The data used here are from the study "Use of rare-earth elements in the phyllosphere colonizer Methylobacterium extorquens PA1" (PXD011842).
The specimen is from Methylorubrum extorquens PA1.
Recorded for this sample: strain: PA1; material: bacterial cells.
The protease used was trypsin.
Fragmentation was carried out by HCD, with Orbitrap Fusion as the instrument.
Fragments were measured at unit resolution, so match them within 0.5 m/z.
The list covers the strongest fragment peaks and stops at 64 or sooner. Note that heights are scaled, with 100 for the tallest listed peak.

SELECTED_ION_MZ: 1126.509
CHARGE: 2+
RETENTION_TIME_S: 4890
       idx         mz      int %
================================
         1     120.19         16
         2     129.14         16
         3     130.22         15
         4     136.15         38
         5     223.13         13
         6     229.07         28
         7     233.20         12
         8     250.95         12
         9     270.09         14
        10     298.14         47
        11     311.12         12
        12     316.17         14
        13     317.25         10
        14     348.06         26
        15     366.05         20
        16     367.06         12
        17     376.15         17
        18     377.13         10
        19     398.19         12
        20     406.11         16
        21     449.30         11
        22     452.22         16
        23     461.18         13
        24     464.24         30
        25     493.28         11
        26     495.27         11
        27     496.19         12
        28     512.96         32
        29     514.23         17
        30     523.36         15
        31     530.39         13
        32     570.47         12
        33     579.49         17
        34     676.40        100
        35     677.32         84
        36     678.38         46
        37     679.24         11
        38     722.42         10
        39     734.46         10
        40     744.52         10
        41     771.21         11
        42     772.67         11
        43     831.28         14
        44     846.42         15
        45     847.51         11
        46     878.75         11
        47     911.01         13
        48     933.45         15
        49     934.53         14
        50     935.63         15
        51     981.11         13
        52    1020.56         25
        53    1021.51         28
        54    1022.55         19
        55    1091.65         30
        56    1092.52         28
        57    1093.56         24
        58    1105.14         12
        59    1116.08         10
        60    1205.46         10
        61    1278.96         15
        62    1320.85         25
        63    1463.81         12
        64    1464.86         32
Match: IDSYFYGSDLASSGLPDGMEK
Confidence in the match: 0.99
Mods: none | Chemical formula: C99H146N22O36S | Theoretical neutral mass: 2250.9991 Da | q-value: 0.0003
Assignments:
imm F	120.19
y1-H2O	129.14
imm Y	136.15
b2	229.07
b3-H2O	298.14
b3	316.17
b4-H2O	461.18
y4	464.24
y5	579.49
y6	676.40
b7 or y8	846.42
b8 or y9	933.45
y10	1020.56
y11	1091.65
y15 or b14	1463.81